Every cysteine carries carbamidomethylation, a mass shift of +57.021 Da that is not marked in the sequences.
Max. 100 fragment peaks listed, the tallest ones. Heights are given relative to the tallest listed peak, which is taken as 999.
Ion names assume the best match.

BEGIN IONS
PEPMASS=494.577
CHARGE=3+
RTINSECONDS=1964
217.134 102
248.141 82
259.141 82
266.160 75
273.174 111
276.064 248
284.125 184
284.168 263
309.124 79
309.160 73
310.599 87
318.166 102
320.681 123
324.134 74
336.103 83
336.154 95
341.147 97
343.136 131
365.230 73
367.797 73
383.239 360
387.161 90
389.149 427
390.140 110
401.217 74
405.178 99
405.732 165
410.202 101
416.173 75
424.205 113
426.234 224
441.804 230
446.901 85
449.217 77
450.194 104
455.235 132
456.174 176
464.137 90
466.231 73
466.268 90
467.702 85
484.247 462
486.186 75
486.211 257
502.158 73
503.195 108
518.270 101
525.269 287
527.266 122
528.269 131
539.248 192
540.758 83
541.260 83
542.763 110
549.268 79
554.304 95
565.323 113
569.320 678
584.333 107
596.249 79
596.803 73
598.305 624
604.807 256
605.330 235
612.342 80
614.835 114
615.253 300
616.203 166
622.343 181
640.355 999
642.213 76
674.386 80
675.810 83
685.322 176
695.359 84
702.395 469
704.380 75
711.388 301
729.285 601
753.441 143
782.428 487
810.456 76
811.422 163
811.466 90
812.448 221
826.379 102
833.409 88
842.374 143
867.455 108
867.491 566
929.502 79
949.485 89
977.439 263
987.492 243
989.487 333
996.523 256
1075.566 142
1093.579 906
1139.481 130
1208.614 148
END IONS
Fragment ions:
284.168 y2
383.239 y3
569.320 y4
640.355 y5
320.681 y5²⁺
753.441 y6
810.456 y7
405.732 y7²⁺
867.491 y8
996.523 y9
1093.579 y10
1208.614 y11
604.807 y11²⁺
389.149 b3
486.211 b4
615.253 b5
729.285 b7
842.374 b8
266.160 y2-H2O
365.230 y3-H2O
1075.566 y10-H2O
675.810 y12-H2O²⁺
284.125 int PEG
341.147 int PEGG
502.158 int CDPE
525.269 int PEGGLA
Likeliest peptide: ICDPEGGLAWVHK (confidence 0.99)
Theoretical neutral mass: 1480.7133 Da | Share of listed intensity explained: 42% | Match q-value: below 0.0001 | Protein match: Cell division protein DipI (dipI, A0A0H3CDB6) | Location: 92-104 | Species: Caulobacter vibrioides

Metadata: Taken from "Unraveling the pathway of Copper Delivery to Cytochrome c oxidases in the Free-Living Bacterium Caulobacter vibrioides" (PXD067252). Species sampled: Caulobacter vibrioides NA1000. Digest: trypsin. Measured on timsTOF Pro.